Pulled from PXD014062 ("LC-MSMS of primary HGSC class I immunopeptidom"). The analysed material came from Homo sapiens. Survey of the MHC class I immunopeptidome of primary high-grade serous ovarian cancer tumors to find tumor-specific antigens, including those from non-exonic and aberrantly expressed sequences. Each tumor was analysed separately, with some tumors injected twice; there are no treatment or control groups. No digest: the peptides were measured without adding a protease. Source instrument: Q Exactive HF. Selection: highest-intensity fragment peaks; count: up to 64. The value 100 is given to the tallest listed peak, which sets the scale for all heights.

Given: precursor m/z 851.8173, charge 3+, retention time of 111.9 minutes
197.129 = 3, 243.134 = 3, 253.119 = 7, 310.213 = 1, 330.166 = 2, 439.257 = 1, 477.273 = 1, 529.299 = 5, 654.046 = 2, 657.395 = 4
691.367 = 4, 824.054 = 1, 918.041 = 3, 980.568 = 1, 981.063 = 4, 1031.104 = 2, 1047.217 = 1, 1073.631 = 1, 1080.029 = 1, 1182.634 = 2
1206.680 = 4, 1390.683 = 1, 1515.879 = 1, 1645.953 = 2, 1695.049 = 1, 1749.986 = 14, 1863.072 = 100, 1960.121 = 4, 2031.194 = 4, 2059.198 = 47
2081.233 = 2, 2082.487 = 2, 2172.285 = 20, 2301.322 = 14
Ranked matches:
1) LSEKAKPALEDLRQGLLPVLESF [0.90]
Mods: none
Elemental formula: C116H193N29O35
Calculated mass: 2552.4214 Da
Explained intensity: 89%
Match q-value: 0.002
Protein: Apolipoprotein A-I (APOA1, P02647)
Organism: Homo sapiens
Order taken from the database: L1-E3, K4-A5, P7-D11, L12-L16, S22-F23
Peak assignments: b17 (1863.072); b19 (2059.198); b20 (2172.285); b21 (2301.322); b16 (1749.986); y2 (253.119); b5 (529.299); b18 (1960.121); y6 (691.367); a19 (2031.194); b6 (657.395); int(PV) (197.129); int(LE) (243.134); b3 (330.166); b11 (1182.634); int(LPV) (310.213); b18²⁺ (980.568); int(PVLE) (439.257)